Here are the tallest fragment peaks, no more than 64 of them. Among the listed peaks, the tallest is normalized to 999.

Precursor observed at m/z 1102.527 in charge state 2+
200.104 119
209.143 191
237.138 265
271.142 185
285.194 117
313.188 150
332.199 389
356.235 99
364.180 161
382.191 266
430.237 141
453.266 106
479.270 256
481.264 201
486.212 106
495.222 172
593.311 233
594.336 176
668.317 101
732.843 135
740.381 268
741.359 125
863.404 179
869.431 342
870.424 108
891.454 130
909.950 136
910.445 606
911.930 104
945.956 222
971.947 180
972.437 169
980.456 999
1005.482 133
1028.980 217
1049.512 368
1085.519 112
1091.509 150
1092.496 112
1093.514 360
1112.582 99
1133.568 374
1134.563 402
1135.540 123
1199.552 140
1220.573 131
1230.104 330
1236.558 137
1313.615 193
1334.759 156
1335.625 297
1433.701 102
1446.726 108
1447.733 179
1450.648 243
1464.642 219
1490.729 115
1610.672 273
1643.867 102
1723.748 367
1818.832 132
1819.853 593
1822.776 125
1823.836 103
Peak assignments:
332.199,y3 +GQK
479.270,y4 +F
593.311,y5 +N
740.381,y6 +F
869.431,y7 +E
1199.552,y10 +C[+57.0215]AV
1313.615,y11 +N
1450.648,y12 +H
1610.672,y13 +C[+57.0215]
1723.748,y14 +L
911.930,y15 2+ +V
980.456,y16 2+ +H
1028.980,y17 2+ +P
382.191,b3 +FPH
481.264,b4 +V
594.336,b5 +L
891.454,b7 +C[+57.0215]H
1005.482,b8 +N
1236.558,b10 +C[+57.0215]A
1335.625,b11 +V
668.317,b11 2+
1464.642,b12 +E
732.843,b12 2+
863.404,b14 2+ +FN
971.947,y16-NH3 2+
364.180,b3-H2O
453.266,a4
1093.514,p-H2O 2+
209.143,internal HV-CO
237.138,internal HV
Leading candidate: FPHVLC[+57.0215]HNC[+57.0215]AVEFNFGQK
Certainty: 99%
Could also be: none close
Theoretical neutral mass: 2203.0091 Da
Explained intensity: 53%
Bond coverage: 14 of 17
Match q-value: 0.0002
Protein match: Heterogeneous nuclear ribonucleoprotein U (HNRNPU, Q00839)
Measured neutral mass: 2203.039 Da
Order not fixed by the main ion series: C9-A10, G16-K18

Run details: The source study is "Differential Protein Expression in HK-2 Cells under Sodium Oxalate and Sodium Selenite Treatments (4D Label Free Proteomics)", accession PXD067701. In terms of species, the sample is from Homo sapiens. Conditions of this sample: strain: HK-2; material: cells. Digest: trypsin. For these measurements the instrument was Q Exactive and fragmentation was done by HCD.